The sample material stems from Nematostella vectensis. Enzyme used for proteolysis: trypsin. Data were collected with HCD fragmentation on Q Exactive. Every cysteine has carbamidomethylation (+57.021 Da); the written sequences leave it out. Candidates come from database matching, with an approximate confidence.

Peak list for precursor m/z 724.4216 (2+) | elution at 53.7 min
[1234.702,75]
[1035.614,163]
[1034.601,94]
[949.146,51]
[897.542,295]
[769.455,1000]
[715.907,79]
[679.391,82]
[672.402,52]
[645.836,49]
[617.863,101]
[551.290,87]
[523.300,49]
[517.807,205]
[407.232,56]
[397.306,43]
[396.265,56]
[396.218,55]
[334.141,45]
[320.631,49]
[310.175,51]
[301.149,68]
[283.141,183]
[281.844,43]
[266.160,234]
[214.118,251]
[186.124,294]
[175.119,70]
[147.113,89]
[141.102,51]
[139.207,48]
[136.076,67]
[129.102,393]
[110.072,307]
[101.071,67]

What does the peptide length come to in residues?
It contains 13 residues.

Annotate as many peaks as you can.
175.119 [y1 +R] | 672.402 [y6] | 769.455 [y7 +P] | 897.542 [y8 +K] | 1034.601 [y9 +H] | 517.807 [y9²⁺] | 617.863 [y11²⁺ +SL] | 214.118 [b2 +NV] | 301.149 [b3 +S] | 551.290 [b5 +LH] | 679.391 [b6 +K] | 283.141 [b3-H2O] | 396.218 [b4-H2O] | 186.124 [a2] | 523.300 [a5] | 715.907 [precursor-NH3²⁺] | 266.160 [HK internal] | 110.072 [H immonium]

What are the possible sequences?
NVSLHKPALEALR 0.99

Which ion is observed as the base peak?
The signal at m/z 769.455 corresponds to y7, namely the last 7 residues (PALEALR), charge 1+.